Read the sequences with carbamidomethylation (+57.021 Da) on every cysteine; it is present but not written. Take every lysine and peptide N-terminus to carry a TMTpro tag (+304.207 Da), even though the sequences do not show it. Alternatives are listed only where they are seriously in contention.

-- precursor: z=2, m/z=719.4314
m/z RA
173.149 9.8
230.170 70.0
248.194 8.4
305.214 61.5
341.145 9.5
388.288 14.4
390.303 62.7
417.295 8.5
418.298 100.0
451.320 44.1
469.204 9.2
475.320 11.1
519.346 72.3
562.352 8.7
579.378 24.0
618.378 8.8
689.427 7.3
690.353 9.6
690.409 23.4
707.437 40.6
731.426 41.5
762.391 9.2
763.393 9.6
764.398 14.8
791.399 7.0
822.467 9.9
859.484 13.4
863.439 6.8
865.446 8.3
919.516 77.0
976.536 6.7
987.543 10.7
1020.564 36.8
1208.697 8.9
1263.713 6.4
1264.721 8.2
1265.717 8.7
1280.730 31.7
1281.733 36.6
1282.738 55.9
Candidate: ITPDQQK (near certain)
Mods: only the fixed ones
Elemental formula: C51[13C]14H110N12[15N]4O19
Cleavages seen: 6 of 6
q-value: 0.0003
Residues whose order the peaks leave open: none
Peak annotations: {"y(1)": 451.320, "y(2)": 579.378, "y(3)": 707.437, "y(4)": 822.467, "y(5)": 919.516, "y(6)": 1020.564, "b(1)": 418.298, "b(2)": 519.346, "b(4)": 731.426, "b(5)": 859.484, "b(6)": 987.543, "y(2)-NH3": 562.352, "y(3)-H2O": 689.427, "y(3)-NH3": 690.409, "a(1)": 390.303, "int(PDQ)": 341.145, "int(PDQQ)": 469.204, "whole tag": 305.214}

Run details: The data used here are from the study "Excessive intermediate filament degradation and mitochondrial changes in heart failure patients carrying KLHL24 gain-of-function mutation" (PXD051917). The sample is from Homo sapiens. The study asks how a gain-of-function mutation in the ubiquitin ligase adaptor KLHL24 causes heart failure. It compares patient-derived induced pluripotent stem cell cardiomyocytes carrying the mutation with gene-repaired isogenic controls by TMT proteomics, and patient left ventricle tissue with control tissue by label-free proteomics. For digestion, trypsin was used. Fragmentation: HCD; instrument: Orbitrap Exploris 480.